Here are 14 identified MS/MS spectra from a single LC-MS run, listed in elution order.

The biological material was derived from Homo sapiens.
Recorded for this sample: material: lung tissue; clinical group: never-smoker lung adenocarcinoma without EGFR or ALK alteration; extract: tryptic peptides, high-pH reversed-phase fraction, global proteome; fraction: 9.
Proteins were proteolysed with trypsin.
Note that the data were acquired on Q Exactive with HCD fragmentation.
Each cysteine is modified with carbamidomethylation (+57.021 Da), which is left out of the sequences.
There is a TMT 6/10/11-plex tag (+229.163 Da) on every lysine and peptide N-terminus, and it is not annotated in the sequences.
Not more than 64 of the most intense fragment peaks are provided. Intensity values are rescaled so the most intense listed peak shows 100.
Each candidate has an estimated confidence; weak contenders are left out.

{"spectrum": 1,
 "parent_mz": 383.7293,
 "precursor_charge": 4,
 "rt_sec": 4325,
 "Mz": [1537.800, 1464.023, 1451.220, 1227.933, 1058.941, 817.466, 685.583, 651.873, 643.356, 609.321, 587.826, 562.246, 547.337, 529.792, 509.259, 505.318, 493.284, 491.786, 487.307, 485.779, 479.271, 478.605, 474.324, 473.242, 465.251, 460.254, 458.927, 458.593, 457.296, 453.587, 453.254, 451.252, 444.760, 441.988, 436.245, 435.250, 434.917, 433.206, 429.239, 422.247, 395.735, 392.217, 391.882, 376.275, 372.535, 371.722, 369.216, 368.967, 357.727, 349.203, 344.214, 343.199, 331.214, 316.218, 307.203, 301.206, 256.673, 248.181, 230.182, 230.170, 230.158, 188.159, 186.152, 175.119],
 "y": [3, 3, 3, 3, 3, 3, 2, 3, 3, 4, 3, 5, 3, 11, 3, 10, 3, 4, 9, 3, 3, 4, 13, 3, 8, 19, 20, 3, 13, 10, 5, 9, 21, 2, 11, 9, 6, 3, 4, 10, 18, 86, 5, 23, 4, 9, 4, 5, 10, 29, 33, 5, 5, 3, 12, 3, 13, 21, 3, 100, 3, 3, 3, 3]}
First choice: NLREEREK [secure]
Modified residues: only the fixed ones
Error: -0.2 ppm
Source protein: Protein MIX23 (MIX23, Q4VC31)
Ions assigned:
tag ion 230.170
b1 344.214
y1 376.275
y5^2+ 460.254
y4^2+ 395.735
b2 457.296
b3^2+ 307.203
y6-NH3^2+ 529.792
b5^2+ 436.245
y2 505.318
b4^2+ 371.722
y5-H2O^2+ 451.252
y2-H2O 487.307
b6^3+ 343.199
y3^2+ 331.214
a1 316.218

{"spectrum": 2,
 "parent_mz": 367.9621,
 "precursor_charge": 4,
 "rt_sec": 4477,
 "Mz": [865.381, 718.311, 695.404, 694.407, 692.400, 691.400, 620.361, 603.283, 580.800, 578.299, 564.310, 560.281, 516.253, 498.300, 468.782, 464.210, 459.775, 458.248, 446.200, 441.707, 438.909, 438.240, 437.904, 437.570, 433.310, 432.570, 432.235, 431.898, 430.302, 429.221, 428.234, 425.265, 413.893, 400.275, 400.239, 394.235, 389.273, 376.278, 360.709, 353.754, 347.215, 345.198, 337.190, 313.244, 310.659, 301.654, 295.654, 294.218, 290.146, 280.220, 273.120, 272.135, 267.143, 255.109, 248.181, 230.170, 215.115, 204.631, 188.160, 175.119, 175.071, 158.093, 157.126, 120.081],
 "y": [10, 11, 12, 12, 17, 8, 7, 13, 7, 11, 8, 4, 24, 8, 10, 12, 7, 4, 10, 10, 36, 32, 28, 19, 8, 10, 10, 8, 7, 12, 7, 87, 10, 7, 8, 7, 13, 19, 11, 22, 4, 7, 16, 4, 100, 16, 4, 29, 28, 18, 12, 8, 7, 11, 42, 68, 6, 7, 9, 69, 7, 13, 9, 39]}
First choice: KFDSSRDR [secure]
Modified residues: only the fixed ones
Error: -0.5 ppm
Ions assigned:
y5^2+ 310.659
b3^2+ 425.265
y1 175.119
tag ion 230.170
immonium F 120.081
b1^2+ 294.218
y2 290.146
y4-NH3 516.253
y5-H2O^2+ 301.654
y5-NH3 603.283
y1-NH3 158.093
y3-NH3 429.221
y2-NH3 273.120
y6-NH3 718.311
y7-NH3 865.381
y7^2+ 441.707
internal-DSSR 446.200
b4^2+ 468.782
y2-H2O 272.135
y3-H2O 428.234
internal-SS 175.071
y4^2+ 267.143
b4-H2O^2+ 459.775
y3-NH3^2+ 215.115

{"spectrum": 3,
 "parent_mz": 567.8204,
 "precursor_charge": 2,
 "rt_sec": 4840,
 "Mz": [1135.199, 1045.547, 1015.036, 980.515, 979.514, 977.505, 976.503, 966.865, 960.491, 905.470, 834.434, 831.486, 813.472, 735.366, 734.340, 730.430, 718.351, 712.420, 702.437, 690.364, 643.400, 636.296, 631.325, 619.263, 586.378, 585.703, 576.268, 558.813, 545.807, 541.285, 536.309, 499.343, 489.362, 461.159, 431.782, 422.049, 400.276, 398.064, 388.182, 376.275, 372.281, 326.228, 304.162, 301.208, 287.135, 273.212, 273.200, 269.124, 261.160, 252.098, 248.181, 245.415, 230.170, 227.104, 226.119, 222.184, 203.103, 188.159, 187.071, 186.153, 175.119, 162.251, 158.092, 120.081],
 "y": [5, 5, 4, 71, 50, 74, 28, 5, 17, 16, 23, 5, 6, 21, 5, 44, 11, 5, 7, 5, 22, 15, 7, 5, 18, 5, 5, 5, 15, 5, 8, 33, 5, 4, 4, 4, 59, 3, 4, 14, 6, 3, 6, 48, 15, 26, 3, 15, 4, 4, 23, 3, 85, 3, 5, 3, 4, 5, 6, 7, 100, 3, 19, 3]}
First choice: AVVSGSTER [secure]
Modified residues: only the fixed ones
Error: +1.7 ppm
Source protein: Histone-lysine N-methyltransferase 2C (KMT2C, Q8NEZ4)
Ions assigned:
y1 175.119
tag ion 230.170
b2 400.276
b1 301.208
b6 730.430
b3 499.343
a1 273.212
y8 834.434
b5 643.400
y7 735.366
y1-NH3 158.092
b4 586.378
y2-NH3 287.135
y6 636.296
a6 702.437
a2 372.281
y2 304.162
b7-H2O 813.472
precursor-H2O^2+ 558.813
b7 831.486
y6-NH3 619.263
b6-H2O 712.420
y3-NH3 388.182

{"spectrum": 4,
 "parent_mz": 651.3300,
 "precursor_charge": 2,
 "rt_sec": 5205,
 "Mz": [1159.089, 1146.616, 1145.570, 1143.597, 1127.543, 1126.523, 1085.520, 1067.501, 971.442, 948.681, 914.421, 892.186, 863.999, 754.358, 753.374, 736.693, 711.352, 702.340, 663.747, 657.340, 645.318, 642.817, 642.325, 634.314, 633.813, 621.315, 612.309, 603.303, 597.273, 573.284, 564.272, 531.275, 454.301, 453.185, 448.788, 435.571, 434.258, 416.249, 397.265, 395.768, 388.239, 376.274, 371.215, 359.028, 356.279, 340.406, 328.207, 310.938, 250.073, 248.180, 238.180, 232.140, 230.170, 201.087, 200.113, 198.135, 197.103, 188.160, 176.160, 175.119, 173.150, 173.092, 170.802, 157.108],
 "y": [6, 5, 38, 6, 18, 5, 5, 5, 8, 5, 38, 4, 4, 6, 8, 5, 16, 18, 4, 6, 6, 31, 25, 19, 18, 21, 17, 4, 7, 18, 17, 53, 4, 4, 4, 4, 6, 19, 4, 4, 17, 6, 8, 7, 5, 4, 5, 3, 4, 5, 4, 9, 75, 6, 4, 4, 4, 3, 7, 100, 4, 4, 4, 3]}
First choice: WDNGPDGRR [secure]
Modified residues: only the fixed ones
Error: -1.6 ppm
Source protein: Tubulin--tyrosine ligase-like protein 12 (TTLL12, Q14166)
Ions assigned:
y1 175.119
tag ion 230.170
b2 531.275
b6 914.421
precursor-NH3^2+ 642.817
precursor-H2O^2+ 642.325
b1 416.249
b8 1127.543
b4 702.340
b8^2+ 564.272
y3 388.239
y7-H2O 753.374
b7 971.442
y3-NH3 371.215
y6 657.340
y7-NH3 754.358
b3 645.318
y1-H2O 157.108

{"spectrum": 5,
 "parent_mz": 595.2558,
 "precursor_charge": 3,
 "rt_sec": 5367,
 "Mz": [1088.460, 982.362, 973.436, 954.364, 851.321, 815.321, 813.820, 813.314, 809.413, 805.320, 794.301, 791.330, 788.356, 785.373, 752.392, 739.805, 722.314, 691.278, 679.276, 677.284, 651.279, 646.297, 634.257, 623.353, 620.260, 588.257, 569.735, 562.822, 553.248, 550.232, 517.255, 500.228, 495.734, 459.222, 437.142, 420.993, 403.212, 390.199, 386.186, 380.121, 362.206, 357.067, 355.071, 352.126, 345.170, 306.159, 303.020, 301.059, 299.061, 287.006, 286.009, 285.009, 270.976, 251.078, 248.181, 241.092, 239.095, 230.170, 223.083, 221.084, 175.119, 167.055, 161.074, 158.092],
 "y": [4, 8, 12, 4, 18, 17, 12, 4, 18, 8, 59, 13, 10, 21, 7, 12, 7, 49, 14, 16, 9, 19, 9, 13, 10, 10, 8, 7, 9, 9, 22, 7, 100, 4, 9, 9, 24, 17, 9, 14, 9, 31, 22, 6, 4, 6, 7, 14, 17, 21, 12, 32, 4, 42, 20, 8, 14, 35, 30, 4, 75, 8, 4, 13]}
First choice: CCEDGMRENPMR [secure]
Modified residues: only the fixed ones
Error: -1.0 ppm
Source protein: Complement C3 (C3, P01024)
Ions assigned:
y8^2+ 495.734
y1 175.119
b4 794.301
b9^2+ 691.278
tag ion 230.170
y3 403.212
y4 517.255
y6-NH3 785.373
y5 646.297
b5 851.321
b1 390.199
b3 679.276
y1-NH3 158.092
b10^2+ 739.805
y8-NH3 973.436
a3 651.279
b2 550.232
y9^2+ 553.248
y3-NH3 386.186
a1 362.206
b8^2+ 634.257
b7^2+ 569.735
b6 982.362
b11^2+ 805.320
y4-NH3 500.228
y2 306.159
a6 954.364
y9-NH3 1088.460
internal-GMR 345.170

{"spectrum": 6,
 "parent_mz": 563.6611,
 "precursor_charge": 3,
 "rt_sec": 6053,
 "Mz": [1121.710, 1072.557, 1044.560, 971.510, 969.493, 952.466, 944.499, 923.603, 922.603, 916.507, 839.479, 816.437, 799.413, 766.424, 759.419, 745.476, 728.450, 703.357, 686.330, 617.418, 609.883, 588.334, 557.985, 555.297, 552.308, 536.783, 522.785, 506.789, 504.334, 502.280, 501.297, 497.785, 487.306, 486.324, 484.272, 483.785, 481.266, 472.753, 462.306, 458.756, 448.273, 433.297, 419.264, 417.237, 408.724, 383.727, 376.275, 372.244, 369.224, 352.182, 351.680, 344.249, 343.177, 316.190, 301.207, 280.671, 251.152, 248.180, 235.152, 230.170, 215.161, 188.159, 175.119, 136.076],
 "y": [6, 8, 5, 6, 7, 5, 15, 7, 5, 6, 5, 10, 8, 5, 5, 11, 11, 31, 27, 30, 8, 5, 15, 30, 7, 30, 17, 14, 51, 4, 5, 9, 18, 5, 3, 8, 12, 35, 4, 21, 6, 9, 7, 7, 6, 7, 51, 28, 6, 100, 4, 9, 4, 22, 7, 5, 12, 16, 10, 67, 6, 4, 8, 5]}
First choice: RDSDIQQLQK [secure]
Modified residues: only the fixed ones
Error: -0.5 ppm
Source protein: Mediator of RNA polymerase II transcription subunit 4 (MED4, Q9NPJ6)
Ions assigned:
b4^2+ 352.182
tag ion 230.170
y2 504.334
y1 376.275
b6^2+ 472.753
b4 703.357
y3 617.418
b7^2+ 536.783
b4-NH3 686.330
y2-NH3 487.306
b6 944.499
precursor-NH3^3+ 557.985
b2^2+ 251.152
y4 745.476
y4-NH3 728.450
b5 816.437
b7 1072.557
b5-NH3 799.413
a6 916.507
b5^2+ 408.724
a7 1044.560
y2-H2O 486.324
b2 501.297
b3 588.334
b4-H2O^2+ 343.177
b2-NH3 484.272

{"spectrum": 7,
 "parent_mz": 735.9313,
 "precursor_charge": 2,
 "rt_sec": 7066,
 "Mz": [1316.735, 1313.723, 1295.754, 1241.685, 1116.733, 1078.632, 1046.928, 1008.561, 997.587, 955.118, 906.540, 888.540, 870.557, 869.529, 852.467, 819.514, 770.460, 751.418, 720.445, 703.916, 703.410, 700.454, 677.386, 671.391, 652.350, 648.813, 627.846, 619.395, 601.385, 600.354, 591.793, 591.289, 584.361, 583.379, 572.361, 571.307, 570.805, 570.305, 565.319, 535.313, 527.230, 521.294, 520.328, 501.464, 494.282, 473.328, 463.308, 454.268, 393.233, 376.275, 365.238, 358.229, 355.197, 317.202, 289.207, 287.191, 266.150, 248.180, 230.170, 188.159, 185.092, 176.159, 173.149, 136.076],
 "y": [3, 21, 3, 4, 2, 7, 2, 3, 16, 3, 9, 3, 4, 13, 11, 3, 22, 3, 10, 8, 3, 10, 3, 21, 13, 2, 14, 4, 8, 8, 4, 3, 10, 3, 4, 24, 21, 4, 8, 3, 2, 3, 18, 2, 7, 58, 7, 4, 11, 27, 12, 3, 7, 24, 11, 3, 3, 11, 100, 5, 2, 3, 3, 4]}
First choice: YTASVTVGSK [secure]
Modified residues: only the fixed ones
Error: -1.0 ppm
Source protein: Rho-related GTP-binding protein RhoF (RHOF, Q9HBH0)
Ions assigned:
tag ion 230.170
y1 376.275
y3 520.328
b4 652.350
a1 365.238
b6 852.467
b1 393.233
y5 720.445
y7 906.540
y4-H2O 601.385
b3 565.319
y9 1078.632
y2 463.308
b2 494.282
y4 619.395
immonium Y 136.076
b5 751.418
b8 1008.561
y7-H2O 888.540
y6 819.514
Probably mixed in: SPSVAVVQPK [z=2] - y2 473.328, b4 600.354, b5 671.391, y4 700.454, b6 770.460, b7 869.529, y6 870.557, b8 997.587

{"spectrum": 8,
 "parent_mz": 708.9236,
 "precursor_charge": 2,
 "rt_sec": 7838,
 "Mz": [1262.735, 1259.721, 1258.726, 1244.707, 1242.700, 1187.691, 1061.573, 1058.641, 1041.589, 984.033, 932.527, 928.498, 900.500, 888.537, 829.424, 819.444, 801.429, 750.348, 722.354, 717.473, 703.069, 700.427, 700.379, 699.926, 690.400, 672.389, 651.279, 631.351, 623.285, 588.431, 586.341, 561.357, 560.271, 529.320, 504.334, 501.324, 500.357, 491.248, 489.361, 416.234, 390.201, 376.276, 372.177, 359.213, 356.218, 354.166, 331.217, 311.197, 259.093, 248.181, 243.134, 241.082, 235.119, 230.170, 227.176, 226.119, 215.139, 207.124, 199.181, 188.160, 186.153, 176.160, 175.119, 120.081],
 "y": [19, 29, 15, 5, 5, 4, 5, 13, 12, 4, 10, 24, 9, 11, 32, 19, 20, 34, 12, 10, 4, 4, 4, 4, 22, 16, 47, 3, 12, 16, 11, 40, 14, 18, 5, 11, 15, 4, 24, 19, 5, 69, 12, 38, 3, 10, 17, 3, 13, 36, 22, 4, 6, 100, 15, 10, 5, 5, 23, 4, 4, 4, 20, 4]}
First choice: EGLGNEVLK [secure]
Modified residues: only the fixed ones
Error: -4.5 ppm
Source protein: NBAS subunit of NRZ tethering complex (NBAS, A2RRP1)
Ions assigned:
tag ion 230.170
y1 376.276
b1 359.213
b6 829.424
y2 489.361
b7 928.498
a6 801.429
b2 416.234
b3 529.320
a1 331.217
a5 672.389
y3 588.431
y8 1058.641
b8 1041.589
b4 586.341
a3 501.324
y6 888.537
y4 717.473
a7 900.500
precursor-H2O^2+ M+1 700.427
b5 700.379
precursor-H2O^2+ 699.926

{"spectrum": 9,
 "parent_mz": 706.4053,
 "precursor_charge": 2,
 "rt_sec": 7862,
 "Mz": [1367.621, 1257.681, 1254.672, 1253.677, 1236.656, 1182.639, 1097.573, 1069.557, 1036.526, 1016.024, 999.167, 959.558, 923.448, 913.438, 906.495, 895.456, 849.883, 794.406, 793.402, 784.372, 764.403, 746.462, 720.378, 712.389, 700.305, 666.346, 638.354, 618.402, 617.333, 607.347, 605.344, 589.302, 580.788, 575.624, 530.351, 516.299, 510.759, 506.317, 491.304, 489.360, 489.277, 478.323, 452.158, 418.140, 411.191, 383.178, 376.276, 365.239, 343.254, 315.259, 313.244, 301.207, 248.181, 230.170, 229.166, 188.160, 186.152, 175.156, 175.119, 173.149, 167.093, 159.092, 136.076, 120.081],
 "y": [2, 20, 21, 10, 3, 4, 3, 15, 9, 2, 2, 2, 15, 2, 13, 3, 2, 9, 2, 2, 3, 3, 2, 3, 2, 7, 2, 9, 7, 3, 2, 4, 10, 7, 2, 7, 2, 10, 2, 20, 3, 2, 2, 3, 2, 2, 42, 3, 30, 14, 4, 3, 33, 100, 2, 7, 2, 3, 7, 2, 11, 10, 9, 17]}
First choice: LYCQELK [secure]
Modified residues: only the fixed ones
Error: +1.0 ppm
Source protein: Guanine nucleotide-binding protein-like 3 (GNL3, Q9BVP2)
Ions assigned:
tag ion 230.170
y1 376.276
b1 343.254
y2 489.360
y6 1069.557
b5 923.448
a1 315.259
y5 906.495
b2 506.317
b6 1036.526
b4 794.406
y3 618.402
immonium Y 136.076
b3 666.346
y4 746.462
internal-CQE 418.140
a5 895.456
a2 478.323
internal-YCQ 452.158
a3 638.354

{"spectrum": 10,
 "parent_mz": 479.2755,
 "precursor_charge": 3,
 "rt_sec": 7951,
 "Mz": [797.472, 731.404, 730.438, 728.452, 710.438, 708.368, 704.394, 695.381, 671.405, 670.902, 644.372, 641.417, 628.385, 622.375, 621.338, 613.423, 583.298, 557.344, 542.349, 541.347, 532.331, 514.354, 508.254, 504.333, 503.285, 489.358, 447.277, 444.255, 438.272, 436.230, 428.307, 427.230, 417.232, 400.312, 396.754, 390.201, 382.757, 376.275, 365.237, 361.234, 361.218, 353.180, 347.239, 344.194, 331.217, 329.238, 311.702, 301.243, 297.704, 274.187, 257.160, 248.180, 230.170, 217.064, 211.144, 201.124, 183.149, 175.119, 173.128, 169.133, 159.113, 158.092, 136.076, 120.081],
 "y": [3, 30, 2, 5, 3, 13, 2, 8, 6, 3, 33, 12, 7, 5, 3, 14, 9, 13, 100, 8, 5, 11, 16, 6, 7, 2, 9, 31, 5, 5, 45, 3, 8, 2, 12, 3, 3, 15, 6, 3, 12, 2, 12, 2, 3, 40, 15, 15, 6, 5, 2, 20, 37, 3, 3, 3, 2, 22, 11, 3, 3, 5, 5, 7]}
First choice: VVNVSSIM(ox)SVR [secure]
Modified residues: oxidation on M8
Error: -1.4 ppm
Source protein: Carbonyl reductase [NADPH] 1 (CBR1, P16152)
Ions assigned:
b3 542.349
b2 428.307
b1 329.238
tag ion 230.170
y6-CH4SO 644.372
y4-CH4SO 444.255
y7-CH4SO 731.404
y1 175.119
y4 508.254
a1 301.243
a4 613.423
y6 708.368
y5-CH4SO 557.344
y3 361.218
b4 641.417
internal-SI-CO 173.128
a3 514.354
y2 274.187
b5 728.452
y1-NH3 158.092
y5 621.338
b6-H2O 797.472
internal-SI 201.124
b5-H2O 710.438
a2 400.312
y3-NH3 344.194
y2-NH3 257.160

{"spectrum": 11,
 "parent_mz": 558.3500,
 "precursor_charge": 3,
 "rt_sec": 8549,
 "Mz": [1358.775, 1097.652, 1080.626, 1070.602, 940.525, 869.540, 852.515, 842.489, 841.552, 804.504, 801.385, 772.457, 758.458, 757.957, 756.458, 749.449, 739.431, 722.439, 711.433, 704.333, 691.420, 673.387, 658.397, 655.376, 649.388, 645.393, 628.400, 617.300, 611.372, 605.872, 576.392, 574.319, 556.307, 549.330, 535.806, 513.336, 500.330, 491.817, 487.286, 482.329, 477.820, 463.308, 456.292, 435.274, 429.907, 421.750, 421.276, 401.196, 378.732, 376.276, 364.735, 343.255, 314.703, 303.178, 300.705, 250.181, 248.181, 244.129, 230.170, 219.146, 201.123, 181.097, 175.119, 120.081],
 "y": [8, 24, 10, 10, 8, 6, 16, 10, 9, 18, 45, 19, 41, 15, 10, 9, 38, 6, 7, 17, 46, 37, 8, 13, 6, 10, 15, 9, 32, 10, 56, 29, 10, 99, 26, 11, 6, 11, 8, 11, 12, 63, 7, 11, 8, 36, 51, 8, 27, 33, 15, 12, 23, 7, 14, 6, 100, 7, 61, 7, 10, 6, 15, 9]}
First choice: LREQILDLSK [secure]
Modified residues: only the fixed ones
Error: -0.4 ppm
Ions assigned:
b7^2+ 549.330
y2 463.308
tag ion 230.170
y3 576.392
y4 691.420
b4-NH3 739.431
y1 376.276
b3-NH3 611.372
b4^2+ 378.732
b7 1097.652
b3^2+ 314.703
y5 804.504
b5-NH3 852.515
b3 628.400
b1 343.255
b2-NH3 482.329
b6^2+ 491.817
b5^2+ 435.274
b4 756.458
b8^2+ 605.872
internal-LS 201.123
b7-NH3 1080.626
a5 841.552
b5 869.540
b2^2+ 250.181
b9^2+ 649.388

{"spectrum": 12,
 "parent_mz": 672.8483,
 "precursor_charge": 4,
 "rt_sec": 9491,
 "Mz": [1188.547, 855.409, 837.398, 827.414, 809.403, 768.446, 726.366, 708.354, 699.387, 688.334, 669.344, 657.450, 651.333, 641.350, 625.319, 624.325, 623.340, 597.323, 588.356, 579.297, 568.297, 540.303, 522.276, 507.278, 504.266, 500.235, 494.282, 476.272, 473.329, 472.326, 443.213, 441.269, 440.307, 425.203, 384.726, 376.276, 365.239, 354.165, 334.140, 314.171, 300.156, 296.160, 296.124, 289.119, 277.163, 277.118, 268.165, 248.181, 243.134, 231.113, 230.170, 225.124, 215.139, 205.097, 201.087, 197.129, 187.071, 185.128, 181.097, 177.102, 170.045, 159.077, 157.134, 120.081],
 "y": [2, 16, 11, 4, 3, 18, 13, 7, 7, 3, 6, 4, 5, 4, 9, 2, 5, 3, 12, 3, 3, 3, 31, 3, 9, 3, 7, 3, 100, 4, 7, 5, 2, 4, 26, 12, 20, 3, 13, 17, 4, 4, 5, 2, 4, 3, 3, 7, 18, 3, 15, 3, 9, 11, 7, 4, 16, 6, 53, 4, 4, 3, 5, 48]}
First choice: EYFGEFGEIEAIELPM(ox)DPK [probable]
Modified residues: oxidation on M16
Error: +7.2 ppm
Source protein: Heterogeneous nuclear ribonucleoprotein A/B (HNRNPAB, Q99729)
Ions assigned:
y2 473.329
immonium F 120.081
b2 522.276
internal-EI 243.134
y5-CH4SO 768.446
internal-IEA 314.171
internal-GE 187.071
b5 855.409
tag ion 230.170
internal-FGE 334.140
b4 726.366
y3 588.356
y1 376.276
internal-FG 205.097
b5-H2O 837.398
b2-H2O 504.266
internal-EI-CO 215.139
internal-EIEA 443.213
internal-EA 201.087
a2 494.282
b4-H2O 708.354
b3 669.344
internal-AI 185.128
internal-AI-CO 157.134
b3-H2O 651.333
a5 827.414
a3 641.350
internal-IEA-H2O 296.160
internal-GEI 300.156
internal-FG-CO 177.102
internal-EF 277.118
internal-GE-CO 159.077
internal-EI-H2O 225.124
b8 1188.547

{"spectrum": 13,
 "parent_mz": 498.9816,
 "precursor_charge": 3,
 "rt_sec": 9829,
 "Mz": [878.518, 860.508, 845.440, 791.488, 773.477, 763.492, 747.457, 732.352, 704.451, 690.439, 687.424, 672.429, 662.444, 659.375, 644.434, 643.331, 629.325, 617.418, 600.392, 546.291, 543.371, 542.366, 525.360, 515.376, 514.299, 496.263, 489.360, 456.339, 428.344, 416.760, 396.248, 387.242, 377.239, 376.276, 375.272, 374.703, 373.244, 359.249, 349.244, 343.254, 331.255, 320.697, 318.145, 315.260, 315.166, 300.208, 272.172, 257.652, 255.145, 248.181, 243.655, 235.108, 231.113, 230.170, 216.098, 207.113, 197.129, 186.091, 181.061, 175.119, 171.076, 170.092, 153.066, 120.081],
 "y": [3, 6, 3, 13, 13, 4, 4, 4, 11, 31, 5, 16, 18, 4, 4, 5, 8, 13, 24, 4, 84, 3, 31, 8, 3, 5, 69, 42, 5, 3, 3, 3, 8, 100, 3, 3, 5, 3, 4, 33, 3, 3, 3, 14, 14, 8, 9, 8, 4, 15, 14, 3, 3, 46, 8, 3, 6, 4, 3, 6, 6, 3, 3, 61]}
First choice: LLSFTSQLK [secure]
Modified residues: only the fixed ones
Error: +0.4 ppm
Source protein: Solute carrier family 12 member 7 (SLC12A7, Q9Y666)
Ions assigned:
y1 376.276
b3 543.371
y2 489.360
immonium F 120.081
tag ion 230.170
b2 456.339
b1 343.254
b3-H2O 525.360
b4 690.439
y3-NH3 600.392
a4 662.444
b4-H2O 672.429
a1 315.260
y3 617.418
b5-H2O 773.477
b5 791.488
y4 704.451
internal-SQ 216.098
a3 515.376
b6-H2O 860.508
a2 428.344
y4-NH3 687.424
a5 763.492
internal-SF 235.108
internal-SF-CO 207.113
y1-NH3 359.249
b6 878.518

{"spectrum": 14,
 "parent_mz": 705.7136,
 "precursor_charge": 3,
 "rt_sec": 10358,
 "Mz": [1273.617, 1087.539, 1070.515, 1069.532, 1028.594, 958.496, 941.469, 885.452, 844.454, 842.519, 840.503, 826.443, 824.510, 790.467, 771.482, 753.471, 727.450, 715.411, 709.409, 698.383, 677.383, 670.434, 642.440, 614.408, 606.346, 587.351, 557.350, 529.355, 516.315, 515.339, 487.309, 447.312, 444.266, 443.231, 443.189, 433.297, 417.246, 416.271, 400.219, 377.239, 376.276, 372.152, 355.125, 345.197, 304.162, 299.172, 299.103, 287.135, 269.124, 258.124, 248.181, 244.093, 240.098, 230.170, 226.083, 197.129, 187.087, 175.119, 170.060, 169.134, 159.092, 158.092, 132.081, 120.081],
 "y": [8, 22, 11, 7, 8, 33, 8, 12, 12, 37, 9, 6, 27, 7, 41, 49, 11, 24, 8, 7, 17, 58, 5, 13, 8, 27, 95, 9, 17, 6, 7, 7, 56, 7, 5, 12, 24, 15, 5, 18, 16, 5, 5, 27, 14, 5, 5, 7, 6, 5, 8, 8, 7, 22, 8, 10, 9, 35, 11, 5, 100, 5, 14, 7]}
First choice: DVLLTAWENEQAVIER [secure]
Modified residues: only the fixed ones
Error: -1.0 ppm
Source protein: DNA repair protein complementing XP-C cells (XPC, Q01831)
Ions assigned:
immonium W 159.092
b3 557.350
b4 670.434
b2 444.266
b5-H2O 753.471
b5 771.482
b6 842.519
y1 175.119
y8 958.496
y5 587.351
b6-H2O 824.510
b1 345.197
y6 715.411
y3 417.246
y9 1087.539
tag ion 230.170
y4 516.315
a2 416.271
y2 304.162
y7 844.454
y9-NH3 1070.515
a3 529.355
internal-EN 244.093
y10 1273.617
y8-NH3 941.469
internal-EN-H2O 226.083
b7 1028.594
y9-H2O 1069.532
y2-NH3 287.135
y6-NH3 698.383
y7-H2O 826.443
y3-NH3 400.219
internal-AW 258.124
internal-NEQ 372.152
a4 642.440
y1-NH3 158.092
internal-QAV 299.172
internal-NEQA 443.189